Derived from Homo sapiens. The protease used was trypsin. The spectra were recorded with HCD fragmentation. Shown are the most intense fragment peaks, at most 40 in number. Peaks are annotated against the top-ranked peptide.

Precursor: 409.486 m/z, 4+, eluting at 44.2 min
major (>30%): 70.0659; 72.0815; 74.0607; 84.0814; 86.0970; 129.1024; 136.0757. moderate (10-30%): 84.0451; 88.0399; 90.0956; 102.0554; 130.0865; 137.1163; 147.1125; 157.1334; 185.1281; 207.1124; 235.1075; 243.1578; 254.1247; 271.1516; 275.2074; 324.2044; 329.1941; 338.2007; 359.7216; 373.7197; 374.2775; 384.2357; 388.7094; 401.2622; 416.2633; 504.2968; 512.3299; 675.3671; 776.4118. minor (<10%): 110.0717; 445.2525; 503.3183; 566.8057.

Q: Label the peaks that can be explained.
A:
72.0815: imm. V
74.0607: y1++
84.0451: imm. E-H2O
84.0814: imm. K-NH3
86.0970: imm. L/I
88.0399: imm. D
102.0554: imm. E
129.1024: y1-H2O+
130.0865: y1-NH3+
136.0757: imm. Y
147.1125: y1+
157.1334: internal AL-CO
185.1281: internal AL
207.1124: internal YA-CO
235.1075: internal YA
243.1578: a2+
254.1247: b2-NH3+
271.1516: b2+
275.2074: y2+
329.1941: b5-H2O++
338.2007: b5++
373.7197: b6++
374.2775: y3+
384.2357: b3+
388.7094: y7++
445.2525: y8++
503.3183: y4+
512.3299: b4+
566.8057: b10++
675.3671: y6+
776.4118: y7+

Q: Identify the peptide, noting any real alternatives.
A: NRLKYALTGDEVKK
Assignment confidence: 99%

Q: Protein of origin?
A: Small ribosomal subunit protein eS4, X isoform (RPS4X, P62701), residues 50 to 63 (shared; other genes: 2).

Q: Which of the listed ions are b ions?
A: b2, b3, b4, b5, b6 and b10.

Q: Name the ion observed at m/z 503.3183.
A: The ion observed at m/z 503.3183 is y4+. It represents the last 4 residues (EVKK), charge 1+.